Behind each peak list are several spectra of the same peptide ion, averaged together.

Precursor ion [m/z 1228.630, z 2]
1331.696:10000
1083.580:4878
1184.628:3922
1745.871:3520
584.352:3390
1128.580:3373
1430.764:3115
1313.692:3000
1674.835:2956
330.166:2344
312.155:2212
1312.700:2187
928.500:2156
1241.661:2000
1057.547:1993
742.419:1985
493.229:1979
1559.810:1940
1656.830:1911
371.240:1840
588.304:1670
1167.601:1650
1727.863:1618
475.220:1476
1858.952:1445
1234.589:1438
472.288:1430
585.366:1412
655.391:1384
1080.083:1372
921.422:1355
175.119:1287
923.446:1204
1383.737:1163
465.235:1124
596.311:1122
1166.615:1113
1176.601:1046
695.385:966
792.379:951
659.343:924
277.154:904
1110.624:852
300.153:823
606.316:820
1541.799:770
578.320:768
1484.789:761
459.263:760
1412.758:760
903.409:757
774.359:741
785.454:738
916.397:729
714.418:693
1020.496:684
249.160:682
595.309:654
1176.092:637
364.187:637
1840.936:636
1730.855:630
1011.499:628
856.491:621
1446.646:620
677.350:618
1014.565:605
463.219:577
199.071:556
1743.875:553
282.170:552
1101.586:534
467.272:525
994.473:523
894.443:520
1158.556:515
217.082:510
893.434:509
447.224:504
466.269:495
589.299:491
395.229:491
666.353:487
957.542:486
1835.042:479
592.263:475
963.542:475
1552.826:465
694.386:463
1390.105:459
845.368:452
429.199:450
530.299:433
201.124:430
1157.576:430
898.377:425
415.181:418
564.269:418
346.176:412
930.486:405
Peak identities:
175.119  y1
312.155  int DTL-H2O
330.166  int DTL
564.269  b11-NH3^2+
584.352  y5
655.391  y6
695.385  b6-H2O
742.419  y7
928.500  y8
1057.547  y9
1128.580  y10
1241.661  y11
1312.700  y12
1313.692  y12 isotope
1383.737  y13
1484.789  y14
1656.830  y16
1743.875  y17
Likeliest peptide: LRDTLNSGDTAALAEWSAPIQAR
Probability: 99%
Formula: C105H170N32O36; Residues whose order the peaks leave open: L1-N6, G8-D9, P19-A22

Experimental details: Sampled organism(s): Escherichia coli. For these spectra the fragmentation method was HCD.